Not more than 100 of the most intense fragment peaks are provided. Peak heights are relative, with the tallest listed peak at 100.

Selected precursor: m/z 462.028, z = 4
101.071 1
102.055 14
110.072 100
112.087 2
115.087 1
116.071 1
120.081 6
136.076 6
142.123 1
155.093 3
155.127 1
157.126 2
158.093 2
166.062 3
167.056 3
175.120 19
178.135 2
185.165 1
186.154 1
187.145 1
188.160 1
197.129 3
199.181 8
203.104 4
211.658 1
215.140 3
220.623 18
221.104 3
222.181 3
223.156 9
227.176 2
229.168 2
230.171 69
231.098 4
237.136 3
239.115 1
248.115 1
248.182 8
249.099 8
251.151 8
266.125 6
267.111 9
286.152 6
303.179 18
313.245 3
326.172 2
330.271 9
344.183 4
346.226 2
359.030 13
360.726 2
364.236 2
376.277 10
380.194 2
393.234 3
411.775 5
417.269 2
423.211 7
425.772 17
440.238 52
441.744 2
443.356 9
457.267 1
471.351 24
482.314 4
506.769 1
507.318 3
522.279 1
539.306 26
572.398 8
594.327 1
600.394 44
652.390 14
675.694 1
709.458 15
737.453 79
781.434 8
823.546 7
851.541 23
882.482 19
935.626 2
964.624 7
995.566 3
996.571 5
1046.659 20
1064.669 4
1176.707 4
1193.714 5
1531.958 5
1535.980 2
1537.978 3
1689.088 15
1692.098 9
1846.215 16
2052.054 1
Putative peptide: K(tmt)LEHLITELVHQR
Confidence: leaning, 80%
Other candidates: (tmt)-KLEHLITELVHQR (doubtful, 15%)
Positional isomers that this scan does not fully resolve.
Protein match: Cytoplasmic dynein 1 heavy chain 1 (DYNC1H1, Q14204)
Annotation for the first candidate: Q immonium 101.07, E immonium 102.06, H immonium 110.07, R-NH3 immonium 112.09, y1-NH3 158.09, y1 175.12, internal IT-CO 187.15, internal IT-H2O 197.13, internal TE-CO 203.10, internal IT 215.14, y3(2+) 220.62, internal HL-CO 223.16, b2-H2O(2+) 227.18, intact tag 230.17, internal TE 231.10, internal VH 237.14, internal EH-CO 239.12, internal EH-H2O 249.10, internal HL 251.15, internal HQ 266.13, internal EH 267.11, y2-NH3 286.15, y2 303.18, internal ITE-H2O 326.17, a1 330.27, internal ITE 344.18, internal HLI 364.24, internal LEH 380.19, y3-NH3 423.21, b5(2+) 425.77, y3 440.24, y7(2+) 441.74, a2 443.36, internal LITE 457.27, b2 471.35, b6(2+) 482.31, y4-NH3 522.28, y4 539.31, a3 572.40, b3 600.39, y5 652.39, a4 709.46, b4 737.45, y6 781.43, y7 882.48, y8 995.57, b7-H2O 1046.66, b7 1064.67, b8 1193.71

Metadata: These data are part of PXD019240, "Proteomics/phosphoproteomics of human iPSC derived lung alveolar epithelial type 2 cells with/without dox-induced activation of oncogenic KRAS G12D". organism=Homo sapiens. Sample details: strain: iPSC line with NKX2-1 GFP and SFTPC tdTomato reporters; material: iPSC-derived alveolar epithelial type 2 cells; genotype: doxycycline-inducible KRAS G12D in AAVS1; extract: whole proteome; tmt mix: doxycycline vs vehicle. The peptides result from digestion with trypsin. Acquisition instrument: Q Exactive HF-X. Peaks come from MaxQuant's processed lists, in which most multiply charged fragments are given as 1+.